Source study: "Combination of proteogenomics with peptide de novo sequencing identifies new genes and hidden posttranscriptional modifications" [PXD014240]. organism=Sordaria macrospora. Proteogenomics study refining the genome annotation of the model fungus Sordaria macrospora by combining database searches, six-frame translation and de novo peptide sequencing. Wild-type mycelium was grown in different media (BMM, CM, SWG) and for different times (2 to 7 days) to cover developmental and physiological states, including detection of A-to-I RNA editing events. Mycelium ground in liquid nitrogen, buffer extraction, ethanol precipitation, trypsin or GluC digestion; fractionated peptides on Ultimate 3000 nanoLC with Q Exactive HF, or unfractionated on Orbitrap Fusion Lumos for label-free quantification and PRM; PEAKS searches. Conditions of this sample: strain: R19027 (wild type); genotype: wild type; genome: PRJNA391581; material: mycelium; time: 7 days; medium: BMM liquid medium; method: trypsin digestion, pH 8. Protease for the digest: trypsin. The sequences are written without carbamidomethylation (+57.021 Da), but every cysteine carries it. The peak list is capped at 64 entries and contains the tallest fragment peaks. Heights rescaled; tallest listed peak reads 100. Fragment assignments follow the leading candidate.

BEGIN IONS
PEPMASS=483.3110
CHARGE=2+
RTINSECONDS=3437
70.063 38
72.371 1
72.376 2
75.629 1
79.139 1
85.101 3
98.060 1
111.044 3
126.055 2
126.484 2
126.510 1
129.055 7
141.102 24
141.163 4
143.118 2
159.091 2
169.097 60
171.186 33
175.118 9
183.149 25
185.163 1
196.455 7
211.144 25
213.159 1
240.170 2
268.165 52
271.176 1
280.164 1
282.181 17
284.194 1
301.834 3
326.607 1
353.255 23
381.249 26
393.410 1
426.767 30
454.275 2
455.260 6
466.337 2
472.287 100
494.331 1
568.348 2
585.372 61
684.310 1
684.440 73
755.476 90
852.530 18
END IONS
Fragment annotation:
175.118	y1
472.287	y4
585.372	y5
684.440	y6
755.476	y7
852.530	y8
426.767	y8(2+)
211.144	b2
282.181	b3
381.249	b4
494.331	b5
271.176	y2-NH3
454.275	y4-H2O
455.260	y4-NH3
568.348	y5-NH3
183.149	a2
353.255	a4
466.337	a5
141.102	int PA-CO
169.097	int PA
185.163	int VL-CO
213.159	int VL
268.165	int PAV
ID: LPAVLPSLR
Chance of being right: 0.99
Calculated monoisotopic mass: 964.6070 Da
Backbone bonds with an ion: 6 of 8
Source protein: Peptidase C15, pyroglutamyl peptidase I-like protein (SMACR_05193, A0A8S8ZQV3)
Location: 39-47
Organism: Sordaria macrospora